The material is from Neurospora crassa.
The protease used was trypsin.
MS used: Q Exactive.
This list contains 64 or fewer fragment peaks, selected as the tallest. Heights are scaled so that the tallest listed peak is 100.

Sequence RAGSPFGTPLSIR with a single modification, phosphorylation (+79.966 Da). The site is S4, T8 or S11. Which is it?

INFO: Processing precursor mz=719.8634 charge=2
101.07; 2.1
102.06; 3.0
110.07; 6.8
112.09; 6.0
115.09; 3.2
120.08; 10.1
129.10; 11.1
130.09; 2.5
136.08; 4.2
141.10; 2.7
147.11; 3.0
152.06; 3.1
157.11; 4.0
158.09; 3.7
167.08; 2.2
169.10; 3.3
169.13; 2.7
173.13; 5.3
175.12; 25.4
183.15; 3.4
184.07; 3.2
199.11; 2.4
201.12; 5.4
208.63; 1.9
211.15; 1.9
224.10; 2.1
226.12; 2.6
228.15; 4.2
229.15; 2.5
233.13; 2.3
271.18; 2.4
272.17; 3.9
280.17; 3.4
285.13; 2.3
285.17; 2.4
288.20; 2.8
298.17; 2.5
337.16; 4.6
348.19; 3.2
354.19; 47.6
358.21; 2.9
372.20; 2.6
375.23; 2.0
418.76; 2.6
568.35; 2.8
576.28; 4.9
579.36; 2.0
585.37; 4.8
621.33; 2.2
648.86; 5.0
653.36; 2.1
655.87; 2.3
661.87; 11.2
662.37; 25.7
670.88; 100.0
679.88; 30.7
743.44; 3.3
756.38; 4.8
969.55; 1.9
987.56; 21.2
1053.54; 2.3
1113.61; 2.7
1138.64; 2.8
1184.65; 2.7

It sits on S4: RAGS[+79.9663]PFGTPLSIR. S4, not T8, is consistent with y7 at 743.44 and y9 at 987.56. The modification must be on S4, not on S11, to fit y5 at 585.37, y7 at 743.44 and y9 at 987.56.

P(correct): 0.99
Fragment matches: 112.09 (immonium R-NH3), 120.08 (immonium F), 157.11 (y1-H2O), 158.09 (y1-NH3), 173.13 (internal LS-CO), 175.12 (y1), 183.15 (internal PL-CO), 199.11 (internal TP), 201.12 (internal LS), 211.15 (internal PL), 228.15 (b2), 271.18 (y2-NH3), 280.17 (internal PLS-H2O), 285.17 (b3), 288.20 (y2), 298.17 (internal PLS), 354.19 (b4-H3PO4), 358.21 (y3-NH3), 375.23 (y3), 568.35 (y5-NH3), 585.37 (y5), 670.88 (precursor-H3PO4++), 743.44 (y7), 756.38 (b8-H3PO4), 969.55 (y9-H2O), 987.56 (y9), 1053.54 (b11-H3PO4), 1113.61 (y11-H3PO4), 1184.65 (y12-H3PO4)